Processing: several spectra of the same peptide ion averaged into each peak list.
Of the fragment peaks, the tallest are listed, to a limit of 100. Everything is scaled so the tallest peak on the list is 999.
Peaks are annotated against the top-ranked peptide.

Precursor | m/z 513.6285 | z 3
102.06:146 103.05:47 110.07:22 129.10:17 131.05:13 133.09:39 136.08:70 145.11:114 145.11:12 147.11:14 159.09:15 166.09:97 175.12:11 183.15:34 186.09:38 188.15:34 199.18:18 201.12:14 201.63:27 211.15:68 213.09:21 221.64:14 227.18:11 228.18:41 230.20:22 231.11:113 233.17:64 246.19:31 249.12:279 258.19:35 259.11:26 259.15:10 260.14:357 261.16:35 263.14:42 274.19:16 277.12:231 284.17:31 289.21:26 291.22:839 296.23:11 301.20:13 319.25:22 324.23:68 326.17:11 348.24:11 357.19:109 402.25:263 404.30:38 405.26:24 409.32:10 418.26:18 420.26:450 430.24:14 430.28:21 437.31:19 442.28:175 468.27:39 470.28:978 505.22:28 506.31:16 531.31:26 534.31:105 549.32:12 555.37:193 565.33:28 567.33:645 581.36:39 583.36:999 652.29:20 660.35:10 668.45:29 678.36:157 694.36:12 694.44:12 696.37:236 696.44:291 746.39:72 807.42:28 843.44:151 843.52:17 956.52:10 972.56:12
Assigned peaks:
583.36: b4
470.28: b3
291.22: y1
567.33: y3
420.26: y2
260.14: b1
696.44: b5
249.12: int(FE-CO)
402.25: y2-H2O
696.37: y4
277.12: int(FE)
555.37: a4
442.28: a3
678.36: y4-H2O
843.44: y5
102.06: immonium E
145.11: whole tag
357.19: b2
211.15: int(PL)
324.23: int(PLL)
233.17: int(IF-CO)
261.16: int(IF)
183.15: int(PL-CO)
284.17: y3^2
668.45: a5
201.63: y2-H2O^2
259.11: int(FE-H2O)
437.31: int(PLLI)
199.18: int(LL-CO)
843.52: b6
274.19: y1-NH3
549.32: y3-H2O
972.56: b7
227.18: int(LL)
956.52: y6
What it could be:
* [iTRAQ4plex]-DPLLIFEFEK[iTRAQ4plex] (very high, 99%)
Modifications: an iTRAQ 4-plex tag on the N-terminus and an iTRAQ 4-plex tag on K10
Calculated mass: 1537.8636 Da
Matched intensity: 83%
Species: Plasmodium falciparum
Residues whose order the peaks leave open: none

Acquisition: In terms of species, the sample is from Plasmodium falciparum. Tandem mass spectra were obtained by HCD.